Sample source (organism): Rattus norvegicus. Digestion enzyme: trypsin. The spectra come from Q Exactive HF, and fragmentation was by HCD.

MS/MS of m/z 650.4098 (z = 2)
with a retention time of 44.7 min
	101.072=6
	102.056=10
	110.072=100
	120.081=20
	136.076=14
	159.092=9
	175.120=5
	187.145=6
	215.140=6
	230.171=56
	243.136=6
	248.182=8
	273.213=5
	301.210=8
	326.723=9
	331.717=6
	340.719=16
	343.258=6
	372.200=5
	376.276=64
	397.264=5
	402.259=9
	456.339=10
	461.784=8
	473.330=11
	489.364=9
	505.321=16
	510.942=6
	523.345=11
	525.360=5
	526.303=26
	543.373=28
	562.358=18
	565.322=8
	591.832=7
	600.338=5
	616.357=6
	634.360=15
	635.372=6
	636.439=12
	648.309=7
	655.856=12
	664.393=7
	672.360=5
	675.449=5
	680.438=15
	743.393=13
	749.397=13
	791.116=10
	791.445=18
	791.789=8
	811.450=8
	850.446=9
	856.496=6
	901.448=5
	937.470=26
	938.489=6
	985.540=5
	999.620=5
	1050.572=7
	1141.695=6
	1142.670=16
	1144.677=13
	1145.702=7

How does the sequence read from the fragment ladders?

Since the precursor at m/z 650.4098 has charge 2+, its neutral mass is 1298.805 Da.

The y series is read from the C-terminus and starts from water plus a proton (19.018):
y1 376.276: +357.258 = K(+229.16)
y2 489.364: +113.088 = L/I
y3 636.439: +147.075 = F
y? 999.620: +363.181 = a gap of unknown composition
Last y ion to MH+: 300.19 = A with the terminal +229.16

The b series goes from the N-terminus, and its starting value is a proton (1.007):
b1 301.210: +300.203 = A with the terminal +229.16
b2 402.259: +101.049 = T
b3 565.322: +163.063 = Y
b4 664.393: +99.071 = V
b5 811.450: +147.057 = F
Taking water and the last b ion from MH+ leaves 470.35 = perhaps K(+229.16) + L/I (order unknown)

The peptide in the match is (tmt)-ATYVFLK(tmt), at 1298.800 Da by calculation. The masses do not tell L from I, so that choice is not read from the ladders.

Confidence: almost certain
Fragment matches: {"y1 +K(tmt)": 376.276, "y2 +L": 489.364, "y3 +F": 636.439, "y6 +TYV": 999.620, "b1 +(tmt)-A": 301.210, "b2 +T": 402.259, "b3 +Y": 565.322, "b4 +V": 664.393, "b5 +F": 811.450, "a1": 273.213, "Imm-F": 120.081, "Imm-Y": 136.076, "cleaved tag": 230.171}